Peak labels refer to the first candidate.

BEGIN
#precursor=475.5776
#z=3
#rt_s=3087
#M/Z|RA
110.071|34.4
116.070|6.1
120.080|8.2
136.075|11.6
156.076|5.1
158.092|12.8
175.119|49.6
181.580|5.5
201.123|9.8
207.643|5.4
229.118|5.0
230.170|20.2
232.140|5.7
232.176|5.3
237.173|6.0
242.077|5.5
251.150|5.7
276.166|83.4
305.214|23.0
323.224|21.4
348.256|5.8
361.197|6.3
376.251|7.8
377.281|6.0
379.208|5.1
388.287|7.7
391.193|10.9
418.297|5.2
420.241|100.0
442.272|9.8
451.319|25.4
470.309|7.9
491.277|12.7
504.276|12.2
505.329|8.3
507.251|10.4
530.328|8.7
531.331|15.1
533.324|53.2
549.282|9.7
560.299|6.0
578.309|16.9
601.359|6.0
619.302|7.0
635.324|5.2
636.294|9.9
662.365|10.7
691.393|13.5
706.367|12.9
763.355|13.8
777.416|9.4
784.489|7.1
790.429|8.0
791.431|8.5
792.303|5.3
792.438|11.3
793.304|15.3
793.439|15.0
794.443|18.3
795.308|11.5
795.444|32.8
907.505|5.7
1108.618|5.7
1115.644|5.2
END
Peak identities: 175.119 (y1 +R), 276.166 (y2 +T), 391.193 (y3 +D), 504.276 (y4 +I), 619.302 (y5 +D), 763.355 (y7 +GS), 420.241 (b1 +(+304.21)-D), 533.324 (b2 +L), 662.365 (b3 +E), 158.092 (y1-NH3), 505.329 (a2), 305.214 (intact tag)
Possible peptides:
- (+304.21)-DLEGSDIDTR (99%)
Formula: C52[13C]7H98N14[15N]2O24 | Calculated mass: 1423.7115 Da | Protein: Exportin-2 (Cse1l, Q9ERK4) | Species: Mus musculus | Stretches of unproven order: G4-S5

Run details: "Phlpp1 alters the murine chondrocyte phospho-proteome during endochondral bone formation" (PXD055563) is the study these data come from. Taxon: Mus musculus. Sample details: material: chondrocytes; extract: total protein (unenriched); fraction: 05. Digestion of the proteins employed trypsin. Data acquired on Orbitrap Fusion Lumos.